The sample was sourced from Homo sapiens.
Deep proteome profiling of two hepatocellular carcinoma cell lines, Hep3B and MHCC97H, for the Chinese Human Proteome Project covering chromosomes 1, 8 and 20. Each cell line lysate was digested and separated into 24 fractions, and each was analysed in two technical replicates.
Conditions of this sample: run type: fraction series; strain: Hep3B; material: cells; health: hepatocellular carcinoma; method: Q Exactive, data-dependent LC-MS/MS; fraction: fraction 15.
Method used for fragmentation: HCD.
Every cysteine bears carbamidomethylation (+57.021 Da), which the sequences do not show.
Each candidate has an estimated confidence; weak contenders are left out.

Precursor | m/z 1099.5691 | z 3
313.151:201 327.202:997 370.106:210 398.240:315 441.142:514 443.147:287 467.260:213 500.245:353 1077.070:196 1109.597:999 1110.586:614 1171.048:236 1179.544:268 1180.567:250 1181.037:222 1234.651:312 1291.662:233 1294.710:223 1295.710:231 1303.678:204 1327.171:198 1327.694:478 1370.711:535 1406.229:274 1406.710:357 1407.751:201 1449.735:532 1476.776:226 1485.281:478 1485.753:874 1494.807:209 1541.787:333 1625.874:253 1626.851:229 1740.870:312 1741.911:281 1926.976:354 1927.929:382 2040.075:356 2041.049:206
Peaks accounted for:
327.202,b3
398.240,b4
467.260,b5-H2O
500.245,y4
1077.070,y20++
1109.597,y11
1291.662,y24++
1294.710,y13
1295.710,y13 13C
1327.171,y25++
1370.711,y26++
1406.229,y27++
1449.735,y28++
1485.281,y29++
1494.807,y15
1541.787,y30++
1625.874,y16
1740.870,y17
1926.976,y18
2040.075,y19
Candidate peptides:
1. NVLASASADNTVILWDMSLGKPAASLAVHTDK at M+1	0.80
2. NVLASASADN[+0.9840]TVILWDMSLGKPAASLAVHTDK	0.05
Either deamidation, or the instrument picked a heavier isotope.
Source protein: Periodic tryptophan protein 1 homolog (PWP1, Q13610); Species: Homo sapiens; Precursor neutral mass: 3295.685 Da (M+1 peak)